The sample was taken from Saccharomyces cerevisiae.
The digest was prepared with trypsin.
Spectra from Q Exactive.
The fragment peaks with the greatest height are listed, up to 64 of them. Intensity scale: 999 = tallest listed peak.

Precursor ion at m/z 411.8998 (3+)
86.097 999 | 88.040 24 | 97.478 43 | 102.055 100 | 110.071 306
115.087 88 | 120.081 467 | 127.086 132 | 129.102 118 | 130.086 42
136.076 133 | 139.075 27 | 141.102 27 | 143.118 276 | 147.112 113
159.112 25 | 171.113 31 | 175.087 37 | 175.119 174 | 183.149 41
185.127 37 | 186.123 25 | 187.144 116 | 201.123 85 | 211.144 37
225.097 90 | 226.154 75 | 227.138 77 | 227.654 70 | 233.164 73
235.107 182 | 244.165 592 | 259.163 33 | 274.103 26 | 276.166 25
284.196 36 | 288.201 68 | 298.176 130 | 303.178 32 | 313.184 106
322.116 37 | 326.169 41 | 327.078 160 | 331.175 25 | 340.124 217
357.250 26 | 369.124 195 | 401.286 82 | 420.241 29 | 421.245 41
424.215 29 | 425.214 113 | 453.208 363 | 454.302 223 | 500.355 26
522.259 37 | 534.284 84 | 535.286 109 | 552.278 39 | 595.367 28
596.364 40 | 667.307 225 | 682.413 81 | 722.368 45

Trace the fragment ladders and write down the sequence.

The precursor ion (m/z 411.8998, charge 3+) has a neutral mass of 1232.678 Da.

In the y series, reading runs from the C-terminus and begins at water plus a proton (19.018):
y1 147.112: +128.094 = K
y2 244.165: +97.053 = P
y3 357.250: +113.085 = L/I
y4 454.302: +97.052 = P
y6 682.413: +228.111 = perhaps D + L/I, or E + V, or M + P (order unknown)
Last y -> MH+ (whole peptide): 551.27 = a gap, not read here

Start at 1.007 (a proton) and follow the b series from the N-terminus:
b2 225.097: +224.090 = perhaps H + S (order unknown)
b3 340.124: +115.027 = D
b4 453.208: +113.084 = L/I
b5 552.278: +99.070 = V
b6 667.307: +115.029 = D

Between the cleavages of b 667.307 and y 454.302, by the precursor mass: 113.08 = L/I

That gives <gap 224.090>DLVDLPLPK; these steps do not settle the rest. Mass does not tell L from I, so L stands for either.

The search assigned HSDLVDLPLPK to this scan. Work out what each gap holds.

224.090 = HS (calculated 224.091)
Peptide mass: 1232.676 Da (calculated).

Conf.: very high, 99%
Fragment annotation: 86.097 imm. L/I, 88.040 imm. D, 110.071 imm. H, 129.102 y1-H2O, 130.086 y1-NH3, 147.112 y1, 183.149 int. LP-CO, 211.144 int. LP, 225.097 b2, 226.154 y2-H2O, 227.138 y2-NH3, 227.654 y4^2, 244.165 y2, 284.196 y5^2, 322.116 b3-H2O, 326.169 int. DLP, 340.124 b3, 357.250 y3, 425.214 a4, 453.208 b4, 454.302 y4, 535.286 b10-H2O^2, 552.278 b5, 667.307 b6, 682.413 y6